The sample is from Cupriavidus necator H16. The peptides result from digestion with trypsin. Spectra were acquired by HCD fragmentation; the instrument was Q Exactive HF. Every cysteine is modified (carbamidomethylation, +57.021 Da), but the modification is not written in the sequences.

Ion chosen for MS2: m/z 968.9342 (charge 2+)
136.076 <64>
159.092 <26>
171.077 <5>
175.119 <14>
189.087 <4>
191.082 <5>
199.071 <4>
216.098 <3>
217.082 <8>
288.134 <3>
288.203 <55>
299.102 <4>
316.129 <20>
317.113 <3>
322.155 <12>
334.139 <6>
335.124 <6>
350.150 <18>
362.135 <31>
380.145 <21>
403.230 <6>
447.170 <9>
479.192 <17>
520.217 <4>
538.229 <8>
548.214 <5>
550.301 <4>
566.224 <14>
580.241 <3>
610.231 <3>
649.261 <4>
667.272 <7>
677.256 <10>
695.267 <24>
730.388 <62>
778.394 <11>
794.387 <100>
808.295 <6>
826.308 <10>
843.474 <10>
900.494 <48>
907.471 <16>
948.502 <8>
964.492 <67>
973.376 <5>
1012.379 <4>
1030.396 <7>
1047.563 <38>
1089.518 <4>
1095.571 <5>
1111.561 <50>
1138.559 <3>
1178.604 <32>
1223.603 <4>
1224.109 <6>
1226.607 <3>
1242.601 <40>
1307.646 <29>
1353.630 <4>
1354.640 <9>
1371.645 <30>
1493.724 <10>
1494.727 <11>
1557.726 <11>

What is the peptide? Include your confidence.
N[+0.9840]TYWEMFGLPM[+15.9949]FDLR
Confidence: 0.99
Runners-up: nothing close

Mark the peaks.
136.076 is immonium Y; 159.092 is immonium W; 175.119 is y1; 189.087 is a2; 199.071 is b2-H2O; 217.082 is b2; 288.134 is WE-CO internal; 288.203 is y2; 316.129 is WE internal; 322.155 is YW-CO internal; 350.150 is YW internal; 362.135 is b3-H2O; 380.145 is b3; 403.230 is y3; 447.170 is WEM internal; 479.192 is YWE internal; 538.229 is a4; 548.214 is b4-H2O; 550.301 is y4; 566.224 is b4; 580.241 is TYWE internal; 610.231 is YWEM internal; 667.272 is a5; 677.256 is b5-H2O; 695.267 is b5; 730.388 is y6-CH4SO; 794.387 is y6; 808.295 is b6-H2O; 826.308 is b6; 843.474 is y7-CH4SO; 900.494 is y8-CH4SO; 907.471 is y7; 964.492 is y8; 973.376 is b7; 1012.379 is b8-H2O; 1030.396 is b8; 1047.563 is y9-CH4SO; 1111.561 is y9; 1178.604 is y10-CH4SO; 1242.601 is y10; 1307.646 is y11-CH4SO; 1353.630 is y11-H2O; 1371.645 is y11; 1493.724 is y12-CH4SO; 1494.727 is y12-CH4SO isotope; 1557.726 is y12

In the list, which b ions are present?
b2, b3, b4, b5, b6, b7 and b8.

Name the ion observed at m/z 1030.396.
m/z 1030.396 is identified as b8, representing the first 8 residues (NTYWEMFG), charge 1+.